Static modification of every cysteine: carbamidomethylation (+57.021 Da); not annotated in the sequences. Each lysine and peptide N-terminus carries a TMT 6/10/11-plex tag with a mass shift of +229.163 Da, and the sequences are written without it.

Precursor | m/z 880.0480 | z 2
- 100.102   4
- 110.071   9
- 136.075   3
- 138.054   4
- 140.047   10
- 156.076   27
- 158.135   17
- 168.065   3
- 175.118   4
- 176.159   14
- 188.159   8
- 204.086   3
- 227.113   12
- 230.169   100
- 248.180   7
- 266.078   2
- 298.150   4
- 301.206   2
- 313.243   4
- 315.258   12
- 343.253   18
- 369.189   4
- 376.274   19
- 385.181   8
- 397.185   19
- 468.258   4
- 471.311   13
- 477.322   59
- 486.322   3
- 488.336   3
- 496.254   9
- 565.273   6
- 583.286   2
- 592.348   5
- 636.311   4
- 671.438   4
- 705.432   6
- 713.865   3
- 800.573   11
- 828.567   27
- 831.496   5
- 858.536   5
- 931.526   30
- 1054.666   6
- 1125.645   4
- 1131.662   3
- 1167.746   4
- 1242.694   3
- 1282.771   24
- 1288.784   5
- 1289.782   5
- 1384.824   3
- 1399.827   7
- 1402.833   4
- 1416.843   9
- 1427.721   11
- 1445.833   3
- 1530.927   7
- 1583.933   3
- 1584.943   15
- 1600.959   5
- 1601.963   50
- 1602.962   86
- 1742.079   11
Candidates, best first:
* IQKPELDTK (99%)
Modifications: only the fixed ones
Elemental formula: C71[13C]12H142N15[15N]3O22
Monoisotopic mass: 1758.0860 Da
Intensity explained: 45%
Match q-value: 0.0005
Order not shown by the fragments: P4-E5
Identified fragments:
mz,ion
230.169,intact tag
315.258,a1
343.253,b1
376.274,y1
471.311,b2
477.322,y2
592.348,y3
705.432,y4
800.573,a3
828.567,b3
931.526,y6
1054.666,b5
1167.746,b6
1282.771,b7
1288.784,y7
1289.782,y7 13C
1416.843,y8

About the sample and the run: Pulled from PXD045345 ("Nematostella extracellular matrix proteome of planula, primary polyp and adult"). Material from Nematostella vectensis was analysed. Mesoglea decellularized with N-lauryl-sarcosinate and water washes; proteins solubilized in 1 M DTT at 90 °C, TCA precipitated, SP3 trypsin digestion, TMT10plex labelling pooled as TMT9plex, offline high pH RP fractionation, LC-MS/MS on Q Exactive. Conditions of this sample: material: decellularized mesoglea (extracellular matrix). Digested with trypsin. Which instrument? Q Exactive.